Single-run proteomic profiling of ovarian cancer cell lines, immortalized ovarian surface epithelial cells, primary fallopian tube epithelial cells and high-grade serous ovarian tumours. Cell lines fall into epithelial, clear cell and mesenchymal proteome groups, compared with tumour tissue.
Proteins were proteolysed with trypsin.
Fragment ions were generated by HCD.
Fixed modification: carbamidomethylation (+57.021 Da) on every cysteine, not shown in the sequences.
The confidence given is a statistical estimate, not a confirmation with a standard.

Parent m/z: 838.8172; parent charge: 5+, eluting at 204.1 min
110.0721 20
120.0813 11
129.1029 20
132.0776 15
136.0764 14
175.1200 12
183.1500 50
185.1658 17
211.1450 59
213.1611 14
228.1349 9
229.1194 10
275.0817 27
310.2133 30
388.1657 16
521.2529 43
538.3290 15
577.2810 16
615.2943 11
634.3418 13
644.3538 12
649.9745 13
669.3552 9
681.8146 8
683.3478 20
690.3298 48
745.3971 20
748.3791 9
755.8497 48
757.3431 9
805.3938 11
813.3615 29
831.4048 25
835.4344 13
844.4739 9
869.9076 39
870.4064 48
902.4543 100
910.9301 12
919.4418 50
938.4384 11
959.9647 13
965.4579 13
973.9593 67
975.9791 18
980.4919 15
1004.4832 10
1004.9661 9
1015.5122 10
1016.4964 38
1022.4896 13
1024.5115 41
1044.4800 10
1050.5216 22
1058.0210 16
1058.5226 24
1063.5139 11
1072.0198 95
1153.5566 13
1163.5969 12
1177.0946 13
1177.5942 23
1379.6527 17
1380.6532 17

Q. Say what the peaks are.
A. 110.0721 imm. H | 120.0813 imm. F | 175.1200 y1 | 183.1500 internal PL-CO | 185.1658 internal LV-CO | 211.1450 internal PL | 213.1611 internal LV | 228.1349 internal LN | 229.1194 internal ID | 275.0817 b2 | 310.2133 internal VPL | 388.1657 b3 | 521.2529 y5 | 538.3290 internal PLVID | 577.2810 y11^2 | 615.2943 b5 | 634.3418 y6 | 681.8146 y13-NH3^2 | 683.3478 y19^3 | 690.3298 y13^2 | 748.3791 y7 | 755.8497 y14^2 | 805.3938 y8 | 813.3615 y15^2 | 869.9076 y16^2 | 870.4064 y16^2+i | 902.4543 y9 | 910.9301 y17-NH3^2 | 919.4418 y17^2 | 938.4384 b16^2 | 973.9593 b17^2 | 975.9791 y18^2 | 1015.5122 y19-H2O^2 | 1016.4964 y10 | 1022.4896 b18^2 | 1024.5115 y19^2 | 1044.4800 b9 | 1063.5139 b19-NH3^2 | 1072.0198 b19^2 | 1153.5566 y11 | 1177.0946 b21^2 | 1177.5942 b21^2+i | 1379.6527 y13 | 1380.6532 y13+i

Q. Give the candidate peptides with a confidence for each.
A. NCLNLKDADSTEFRPNAPVPLVIDMPEHNPGNLGGTMR
Posterior probability: 99%
Competing matches: n/a